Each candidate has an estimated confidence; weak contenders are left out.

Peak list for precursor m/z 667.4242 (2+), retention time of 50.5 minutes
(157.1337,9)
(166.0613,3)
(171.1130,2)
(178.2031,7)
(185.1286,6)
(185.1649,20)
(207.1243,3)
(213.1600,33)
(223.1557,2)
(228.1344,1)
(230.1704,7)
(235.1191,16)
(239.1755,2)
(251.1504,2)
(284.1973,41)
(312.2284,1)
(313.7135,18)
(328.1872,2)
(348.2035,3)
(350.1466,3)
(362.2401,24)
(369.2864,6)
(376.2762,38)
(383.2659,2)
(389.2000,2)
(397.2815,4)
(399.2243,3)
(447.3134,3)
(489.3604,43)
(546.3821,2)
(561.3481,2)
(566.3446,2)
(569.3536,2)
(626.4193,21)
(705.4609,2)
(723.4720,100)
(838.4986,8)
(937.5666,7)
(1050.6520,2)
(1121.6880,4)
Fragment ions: {"376.2762": "y1 +K[TMT6plex]", "489.3604": "y2 +I", "626.4193": "y3 +H", "723.4720": "y4 +P", "838.4986": "y5 +D", "937.5666": "y6 +V", "1050.6520": "y7 +I", "1121.6880": "y8 +A", "561.3481": "y8++", "213.1600": "b2 +LV", "284.1973": "b3 +A", "397.2815": "b4 +I", "705.4609": "y4-H2O", "185.1649": "a2", "369.2864": "a4", "157.1337": "int(AI-CO)", "171.1130": "int(VA)", "185.1286": "int(AI)", "207.1243": "int(PH-CO)", "223.1557": "int(HI-CO)", "235.1191": "int(PH)", "251.1504": "int(HI)", "328.1872": "int(IVD)", "348.2035": "int(PHI)", "350.1466": "int(DPH)", "383.2659": "int(VAIV)", "399.2243": "int(AIVD)", "230.1704": "cleaved tag"}
Candidate: LVAIVDPHIK[TMT6plex]
Chance of being right: 99%
Lower-ranked matches: none
Modifications: a TMT 6/10/11-plex tag on K10; Molecular formula: C60[13C]4H109N14[15N]O15; Calculated mass: 1332.8332 Da; Precursor mass error: +0.5 ppm; Observed mass: 1332.834 Da

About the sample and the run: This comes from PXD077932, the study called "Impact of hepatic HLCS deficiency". Organism(s): Mus musculus. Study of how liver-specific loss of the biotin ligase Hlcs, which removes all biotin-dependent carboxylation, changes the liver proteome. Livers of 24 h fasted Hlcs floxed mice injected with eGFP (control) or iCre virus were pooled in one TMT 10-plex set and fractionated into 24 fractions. Sample details: run type: fraction series; material: liver; genotype: Hlcs floxed; time: 24 h fasted; tmt mix: eGFP-injected control and iCre-injected Hlcs liver knockout; fraction: 4. Protease for the digest: trypsin. MS2 spectra: HCD, acquired on Orbitrap Fusion Lumos.